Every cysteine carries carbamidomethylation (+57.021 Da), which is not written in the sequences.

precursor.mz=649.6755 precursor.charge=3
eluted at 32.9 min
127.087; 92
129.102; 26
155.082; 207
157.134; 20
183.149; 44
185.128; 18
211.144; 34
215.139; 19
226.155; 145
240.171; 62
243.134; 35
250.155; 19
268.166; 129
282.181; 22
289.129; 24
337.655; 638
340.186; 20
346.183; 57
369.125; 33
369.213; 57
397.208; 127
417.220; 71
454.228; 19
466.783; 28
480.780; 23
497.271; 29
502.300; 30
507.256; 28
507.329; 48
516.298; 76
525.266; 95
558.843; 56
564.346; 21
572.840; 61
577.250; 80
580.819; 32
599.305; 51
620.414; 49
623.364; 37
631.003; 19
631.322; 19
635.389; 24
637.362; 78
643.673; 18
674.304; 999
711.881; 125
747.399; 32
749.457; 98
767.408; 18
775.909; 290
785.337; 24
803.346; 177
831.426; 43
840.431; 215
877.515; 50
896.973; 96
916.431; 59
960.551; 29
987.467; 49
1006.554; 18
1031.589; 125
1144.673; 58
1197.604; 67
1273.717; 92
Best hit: GPLEGAPKPIAIEPCAGNR (confidence 0.99)
Modifications: only the fixed ones | Calculated monoisotopic mass: 1946.0044 Da | Precursor error: +0.1 ppm | Explained intensity: 91% | Bond coverage: 13 of 18 | Measured neutral mass: 1946.005 Da | Order not fixed by the main ion series: G1-P2, P7-K8, P9-I10, G17-R19
Matched peaks: 346.183 = y3, 417.220 = y4, 577.250 = y5, 289.129 = y5²⁺, 674.304 = y6, 337.655 = y6²⁺, 803.346 = y7, 916.431 = y8, 987.467 = y9, 1197.604 = y11, 599.305 = y11²⁺, 711.881 = y13²⁺, 747.399 = y14²⁺, 775.909 = y15²⁺, 840.431 = y16²⁺, 896.973 = y17²⁺, 155.082 = b2, 268.166 = b3, 397.208 = b4, 454.228 = b5, 525.266 = b6, 960.551 = b10, 480.780 = b10²⁺, 1031.589 = b11, 516.298 = b11²⁺, 1144.673 = b12, 572.840 = b12²⁺, 1273.717 = b13, 637.362 = b13²⁺, 785.337 = y7-H2O, 831.426 = y16-H2O²⁺, 250.155 = b3-H2O, 507.256 = b6-H2O, 127.087 = a2, 240.171 = a3, 369.213 = a4, 497.271 = a6, 643.673 = p-H2O³⁺, 157.134 = int. IA-CO, 183.149 = int. PL-CO, 185.128 = int. IA, 211.144 = int. PL, 215.139 = int. LE-CO, 226.155 = int. PK, 243.134 = int. LE, 282.181 = int. PIA, 340.186 = int. PLE, 507.329 = int. PKPIA, 620.414 = int. PKPIAI

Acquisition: Experimental condition: run type: standard. Dissociation method: HCD. No biological sample was used; the peptides were synthesised.